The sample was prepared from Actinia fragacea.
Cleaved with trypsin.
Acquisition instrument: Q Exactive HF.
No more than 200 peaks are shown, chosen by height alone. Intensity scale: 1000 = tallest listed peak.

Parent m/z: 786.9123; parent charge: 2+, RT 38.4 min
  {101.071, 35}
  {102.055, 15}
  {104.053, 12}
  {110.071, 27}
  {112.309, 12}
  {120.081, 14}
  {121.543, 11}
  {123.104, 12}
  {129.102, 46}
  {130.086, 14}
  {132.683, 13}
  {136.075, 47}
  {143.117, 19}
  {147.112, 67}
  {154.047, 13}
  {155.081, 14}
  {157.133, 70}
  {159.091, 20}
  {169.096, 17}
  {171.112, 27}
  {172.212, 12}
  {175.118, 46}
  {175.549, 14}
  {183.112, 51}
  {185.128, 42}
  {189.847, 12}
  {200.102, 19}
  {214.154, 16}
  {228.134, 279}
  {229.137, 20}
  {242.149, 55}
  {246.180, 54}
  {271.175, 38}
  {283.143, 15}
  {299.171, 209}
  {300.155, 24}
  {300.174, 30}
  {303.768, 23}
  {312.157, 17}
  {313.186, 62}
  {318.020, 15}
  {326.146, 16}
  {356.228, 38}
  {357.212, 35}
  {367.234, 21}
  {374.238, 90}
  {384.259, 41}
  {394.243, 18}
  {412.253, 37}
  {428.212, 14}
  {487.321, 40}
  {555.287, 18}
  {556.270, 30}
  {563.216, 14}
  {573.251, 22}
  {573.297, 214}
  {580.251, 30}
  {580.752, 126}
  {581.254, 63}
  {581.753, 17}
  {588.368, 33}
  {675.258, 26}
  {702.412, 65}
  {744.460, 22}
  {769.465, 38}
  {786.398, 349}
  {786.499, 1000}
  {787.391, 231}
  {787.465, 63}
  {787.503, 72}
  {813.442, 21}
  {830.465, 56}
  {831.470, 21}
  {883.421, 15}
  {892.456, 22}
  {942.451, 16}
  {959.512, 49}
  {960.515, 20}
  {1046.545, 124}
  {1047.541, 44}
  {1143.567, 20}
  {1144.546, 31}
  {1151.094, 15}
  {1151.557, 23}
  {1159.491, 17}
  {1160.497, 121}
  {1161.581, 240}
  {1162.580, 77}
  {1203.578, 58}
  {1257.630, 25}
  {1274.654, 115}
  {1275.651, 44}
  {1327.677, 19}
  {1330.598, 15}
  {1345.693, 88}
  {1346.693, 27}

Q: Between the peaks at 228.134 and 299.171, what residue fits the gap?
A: The observed gap, 71.037, agrees with the residue mass of alanine (A), 71.037.

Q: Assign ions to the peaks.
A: 228.134 [b3], 1161.581 [y10], 299.171 [b4], 1046.545 [y9], 1274.654 [y11], 374.238 [y3], 1345.693 [y12], 1162.580 [y10 isotope], 157.133 [int(AL-CO)], 147.112 [y1], 702.412 [y6], 830.465 [y7], 242.149 [int(IQ)], 246.180 [y2], 959.512 [y8], 129.102 [y1-H2O], 1047.541 [y9 isotope], 1275.651 [y11 isotope], 185.128 [int(AL)], 384.259 [a5], 487.321 [y4], 271.175 [a4], 356.228 [y3-H2O], 412.253 [b5], 357.212 [y3-NH3], 101.071 [a2], 588.368 [y5], 1144.546 [y10-NH3], 300.174 [b4 isotope], 171.112 [int(AV)], 1346.693 [y12 isotope], 1257.630 [y11-NH3], 300.155 [int(ALD)], 831.470 [y7 isotope], 813.442 [y7-NH3], 229.137 [b3 isotope], 1143.567 [y10-H2O], 960.515 [y8 isotope], 1327.677 [y12-H2O], 143.117 [int(AV-CO)], 394.243 [b5-H2O], 214.154 [int(IQ-CO)], 102.055 [Imm-E], 130.086 [y1-NH3]

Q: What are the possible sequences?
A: GAVALDSEQNTIQVK (0.99)

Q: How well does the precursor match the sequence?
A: m/z calculated: 786.9150. Resulting error: -3.5 ppm.

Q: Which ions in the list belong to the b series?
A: b3, b4 and b5.

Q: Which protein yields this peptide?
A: Transcription elongation factor SPT5 (LOC116293824, A0A6P8HWX2, Actinia tenebrosa), residues 558 to 572.